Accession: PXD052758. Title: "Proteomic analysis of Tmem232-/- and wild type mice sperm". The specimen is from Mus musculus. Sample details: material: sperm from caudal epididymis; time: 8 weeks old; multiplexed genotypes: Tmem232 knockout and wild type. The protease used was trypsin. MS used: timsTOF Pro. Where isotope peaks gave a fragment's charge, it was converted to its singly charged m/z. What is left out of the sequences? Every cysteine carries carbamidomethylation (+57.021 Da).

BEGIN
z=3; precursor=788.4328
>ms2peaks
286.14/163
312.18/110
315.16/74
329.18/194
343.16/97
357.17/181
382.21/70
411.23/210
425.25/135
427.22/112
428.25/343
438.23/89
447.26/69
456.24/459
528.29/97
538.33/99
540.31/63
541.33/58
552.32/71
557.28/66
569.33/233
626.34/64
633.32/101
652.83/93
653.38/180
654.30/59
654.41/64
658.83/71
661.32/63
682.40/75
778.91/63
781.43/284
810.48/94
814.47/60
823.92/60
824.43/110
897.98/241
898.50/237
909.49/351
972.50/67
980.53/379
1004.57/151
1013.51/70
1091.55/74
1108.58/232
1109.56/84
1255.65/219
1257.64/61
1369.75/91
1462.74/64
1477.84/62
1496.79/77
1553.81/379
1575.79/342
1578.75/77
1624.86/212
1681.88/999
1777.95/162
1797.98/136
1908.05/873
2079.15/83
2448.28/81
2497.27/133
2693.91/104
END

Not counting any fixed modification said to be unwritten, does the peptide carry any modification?
No reportable modification.

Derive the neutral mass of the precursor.
It is 2362.277 Da, since (m/z − 1.00728) × 3 gives that value.

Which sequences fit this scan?
LGDAVILGAGQLFQAQQDLLHR - 0.99

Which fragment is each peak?
286.14 is b3; 312.18 is y2; 329.18 is a4; 343.16 is internal-GDAV; 357.17 is b4; 382.21 is y6-H2O 2+; 425.25 is y3; 428.25 is a5; 438.23 is b5-H2O; 456.24 is b5; 541.33 is a6; 569.33 is b6; 653.38 is y5; 682.40 is b7; 781.43 is y6; 810.48 is b9; 897.98 is y16 2+; 909.49 is y7; 980.53 is y8; 1091.55 is y9-NH3; 1108.58 is y9; 1255.65 is y10; 1496.79 is y12; 1553.81 is y13; 1624.86 is y14; 1681.88 is y15; 1777.95 is y16-NH3; 1908.05 is y17